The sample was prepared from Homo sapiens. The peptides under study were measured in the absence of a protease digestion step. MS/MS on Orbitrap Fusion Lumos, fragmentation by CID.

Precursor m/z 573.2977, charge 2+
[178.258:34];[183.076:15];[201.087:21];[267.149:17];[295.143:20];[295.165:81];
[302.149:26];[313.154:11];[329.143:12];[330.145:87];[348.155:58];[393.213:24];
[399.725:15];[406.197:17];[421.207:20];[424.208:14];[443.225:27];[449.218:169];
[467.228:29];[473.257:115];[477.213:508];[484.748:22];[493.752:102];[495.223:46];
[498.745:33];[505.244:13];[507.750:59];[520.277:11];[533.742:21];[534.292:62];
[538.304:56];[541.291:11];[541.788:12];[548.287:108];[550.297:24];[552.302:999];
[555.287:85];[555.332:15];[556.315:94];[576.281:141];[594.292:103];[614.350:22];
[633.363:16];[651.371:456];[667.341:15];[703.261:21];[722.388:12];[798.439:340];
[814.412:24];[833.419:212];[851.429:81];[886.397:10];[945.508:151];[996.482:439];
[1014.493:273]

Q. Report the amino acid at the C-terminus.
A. Leucine or isoleucine, symbol L/I.

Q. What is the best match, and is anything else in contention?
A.
1. EAFFVKEYI [0.99]

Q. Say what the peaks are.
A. 183.076 b2-18 | 201.087 b2 | 267.149 internal FF-28 | 295.143 internal FF | 295.165 y2 | 330.145 b3-18 | 348.155 b3 | 399.725 y6^2 | 406.197 y3-18 | 421.207 internal KEY | 424.208 y3 | 467.228 a4 | 473.257 y7^2 | 477.213 b4-18 | 495.223 b4 | 498.745 b8-18^2 | 507.750 b8^2 | 520.277 internal VKEY | 534.292 y4-18 | 552.302 y4 | 576.281 b5-18 | 594.292 b5 | 633.363 y5-18 | 651.371 y5 | 722.388 b6 | 798.439 y6 | 833.419 b7-18 | 851.429 b7 | 945.508 y7 | 996.482 b8-18 | 1014.493 b8

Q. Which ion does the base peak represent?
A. m/z 552.302 is y4: the last 4 residues (KEYI), charge 1+.

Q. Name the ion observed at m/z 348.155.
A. The peak at m/z 348.155 belongs to b3, i.e. the first 3 residues (EAF), charge 1+.

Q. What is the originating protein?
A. Dedicator of cytokinesis protein 4 (DOCK4, Q8N1I0), residues 1522 to 1530.